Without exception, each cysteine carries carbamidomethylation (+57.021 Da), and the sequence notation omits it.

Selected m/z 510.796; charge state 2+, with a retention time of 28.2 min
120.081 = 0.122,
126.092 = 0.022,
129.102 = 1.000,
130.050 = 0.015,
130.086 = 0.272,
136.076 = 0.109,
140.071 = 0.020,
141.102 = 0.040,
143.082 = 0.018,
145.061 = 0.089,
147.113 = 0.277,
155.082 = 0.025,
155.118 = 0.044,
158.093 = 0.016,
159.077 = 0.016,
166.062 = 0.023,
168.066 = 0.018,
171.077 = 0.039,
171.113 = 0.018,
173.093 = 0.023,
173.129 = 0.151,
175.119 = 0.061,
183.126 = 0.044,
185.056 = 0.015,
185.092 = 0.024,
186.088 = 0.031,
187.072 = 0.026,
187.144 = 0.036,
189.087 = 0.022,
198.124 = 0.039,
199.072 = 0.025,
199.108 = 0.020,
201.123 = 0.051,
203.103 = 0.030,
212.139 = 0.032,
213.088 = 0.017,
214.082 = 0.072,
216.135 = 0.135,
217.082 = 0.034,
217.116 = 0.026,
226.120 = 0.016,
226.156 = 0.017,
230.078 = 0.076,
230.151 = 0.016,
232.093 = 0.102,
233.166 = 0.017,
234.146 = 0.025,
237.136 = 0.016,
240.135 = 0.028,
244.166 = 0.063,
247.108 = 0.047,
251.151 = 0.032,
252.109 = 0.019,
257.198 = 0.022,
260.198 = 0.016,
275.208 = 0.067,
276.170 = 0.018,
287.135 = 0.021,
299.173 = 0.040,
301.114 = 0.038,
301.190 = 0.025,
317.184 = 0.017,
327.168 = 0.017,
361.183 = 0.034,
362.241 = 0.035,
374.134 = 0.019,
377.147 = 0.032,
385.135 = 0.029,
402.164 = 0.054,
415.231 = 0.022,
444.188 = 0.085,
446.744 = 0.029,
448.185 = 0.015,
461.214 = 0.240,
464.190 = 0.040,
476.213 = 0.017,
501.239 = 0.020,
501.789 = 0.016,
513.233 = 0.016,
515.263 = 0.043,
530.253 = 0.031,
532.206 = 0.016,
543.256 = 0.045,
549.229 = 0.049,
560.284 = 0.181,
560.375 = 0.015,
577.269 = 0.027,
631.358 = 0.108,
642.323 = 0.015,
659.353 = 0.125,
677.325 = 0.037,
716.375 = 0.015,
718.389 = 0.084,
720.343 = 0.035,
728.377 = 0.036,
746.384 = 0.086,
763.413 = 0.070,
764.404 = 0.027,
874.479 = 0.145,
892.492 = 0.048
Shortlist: {"(+26)-RYDVVSKK": "80%", "something unlisted": "20%"}
What each peak is:
147.11 y1
275.21 y2
362.24 y3
560.38 y5
183.13 b1
461.21 b3
560.28 b4
659.35 b5
746.38 b6
874.48 b7
129.10 y1-H2O
130.09 y1-NH3
257.20 y2-H2O
444.19 b3-NH3
543.26 b4-NH3
642.32 b5-NH3
728.38 b6-H2O
631.36 a5
718.39 a6
501.79 prec-H2O(2+)
136.08 Imm-Y

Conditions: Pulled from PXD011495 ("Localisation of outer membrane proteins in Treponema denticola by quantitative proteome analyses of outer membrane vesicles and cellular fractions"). The sample is from Treponema denticola ATCC 35405. Sample conditions: strain: ATCC 35405. The protein sample was treated with trypsin for digestion. Instrument = Q Exactive; fragmentation = HCD.